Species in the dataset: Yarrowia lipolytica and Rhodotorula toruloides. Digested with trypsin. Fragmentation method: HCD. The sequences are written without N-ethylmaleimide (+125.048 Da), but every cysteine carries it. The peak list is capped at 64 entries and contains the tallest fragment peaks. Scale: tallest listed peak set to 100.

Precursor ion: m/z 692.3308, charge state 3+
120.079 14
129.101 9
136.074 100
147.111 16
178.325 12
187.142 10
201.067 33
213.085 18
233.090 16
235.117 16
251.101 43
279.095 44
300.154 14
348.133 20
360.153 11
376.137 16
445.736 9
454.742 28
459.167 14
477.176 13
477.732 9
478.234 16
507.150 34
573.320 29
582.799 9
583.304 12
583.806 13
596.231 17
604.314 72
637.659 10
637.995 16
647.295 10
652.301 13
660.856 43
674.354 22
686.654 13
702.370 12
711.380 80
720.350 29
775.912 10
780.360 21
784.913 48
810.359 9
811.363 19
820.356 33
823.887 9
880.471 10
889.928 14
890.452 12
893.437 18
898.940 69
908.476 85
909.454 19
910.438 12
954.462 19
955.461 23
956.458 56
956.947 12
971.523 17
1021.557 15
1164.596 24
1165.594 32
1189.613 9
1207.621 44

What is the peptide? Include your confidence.
1. YDCFTIGELPHTPSLEK 99%

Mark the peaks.
120.079 [immonium F]; 129.101 [y1-H2O]; 136.074 [immonium Y]; 147.111 [y1]; 235.117 [int PH]; 251.101 [a2]; 279.095 [b2]; 300.154 [int IGE]; 445.736 [y8-H2O^2]; 454.742 [y8^2]; 459.167 [int CFT-H2O]; 477.176 [int CFT]; 507.150 [b3]; 573.320 [y5]; 604.314 [y11^2]; 660.856 [y12^2]; 686.654 [parent-NH3^3]; 702.370 [y13-H2O^2]; 711.380 [y13^2]; 775.912 [y14-H2O^2]; 784.913 [y14^2]; 889.928 [y15-H2O^2]; 898.940 [y15^2]; 908.476 [y8]; 956.458 [y16^2]; 1021.557 [y9]; 1189.613 [y11-H2O]; 1207.621 [y11]

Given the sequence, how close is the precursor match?
Computed m/z 692.3312, giving -0.6 ppm error.

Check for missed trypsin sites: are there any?
None.

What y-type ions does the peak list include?
y1, y5, y8, y9, y11, y12, y13, y14, y15 and y16.